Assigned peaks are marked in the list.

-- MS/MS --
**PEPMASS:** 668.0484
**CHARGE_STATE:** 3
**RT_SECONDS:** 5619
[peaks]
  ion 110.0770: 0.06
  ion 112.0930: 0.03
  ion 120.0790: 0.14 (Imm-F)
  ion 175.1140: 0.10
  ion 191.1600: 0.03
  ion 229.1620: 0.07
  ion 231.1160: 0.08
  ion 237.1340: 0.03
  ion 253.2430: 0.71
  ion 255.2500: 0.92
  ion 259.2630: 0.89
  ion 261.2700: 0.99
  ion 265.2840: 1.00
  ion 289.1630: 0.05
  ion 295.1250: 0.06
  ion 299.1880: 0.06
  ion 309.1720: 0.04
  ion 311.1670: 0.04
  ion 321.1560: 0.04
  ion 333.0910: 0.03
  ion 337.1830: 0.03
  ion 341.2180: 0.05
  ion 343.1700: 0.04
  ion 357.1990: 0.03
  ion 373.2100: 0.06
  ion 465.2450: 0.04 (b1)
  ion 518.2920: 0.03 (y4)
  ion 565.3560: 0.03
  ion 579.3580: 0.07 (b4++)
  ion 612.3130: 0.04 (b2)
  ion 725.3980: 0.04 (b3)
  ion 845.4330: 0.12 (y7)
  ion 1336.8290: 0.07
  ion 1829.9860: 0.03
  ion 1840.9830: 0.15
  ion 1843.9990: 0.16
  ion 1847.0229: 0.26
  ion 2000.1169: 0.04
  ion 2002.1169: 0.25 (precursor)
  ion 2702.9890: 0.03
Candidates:
  (tmtpro)-C(cam)FIK(tmtpro)PTETLER (prob. 0.90)
PTMs: a TMTpro tag on the N-terminus, carbamidomethylation on C1 and a TMTpro tag on K4 | Monoisotopic mass: 2001.1214 Da | Mass error: +1.0 ppm | Intensity explained: 11% | Bond coverage: 5 of 10 | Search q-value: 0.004 | Protein: Protein CLEC16A isoform X1 (Clec16a, A0A9J7GAQ0) | Position in protein: 362-372 | Neutral mass: 2001.123 Da | Order not shown by the fragments: P5-E7, T8-R11

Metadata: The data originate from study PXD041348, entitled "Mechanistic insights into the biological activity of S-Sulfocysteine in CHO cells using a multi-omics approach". Sample origin: Cricetulus griseus. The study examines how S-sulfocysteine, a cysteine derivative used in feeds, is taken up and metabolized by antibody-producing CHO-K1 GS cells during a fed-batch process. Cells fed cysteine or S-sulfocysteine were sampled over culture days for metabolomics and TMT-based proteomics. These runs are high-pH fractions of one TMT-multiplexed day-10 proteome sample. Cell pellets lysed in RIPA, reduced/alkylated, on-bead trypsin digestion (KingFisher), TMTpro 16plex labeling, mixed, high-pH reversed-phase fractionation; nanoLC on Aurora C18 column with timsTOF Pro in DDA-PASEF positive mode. Experimental condition: run type: fraction series; strain: CHO-K1 GS; material: cells; extract: tryptic peptides, high pH reversed-phase fraction; fraction: fraction 3. Digest: trypsin. The peptides were measured on timsTOF Pro.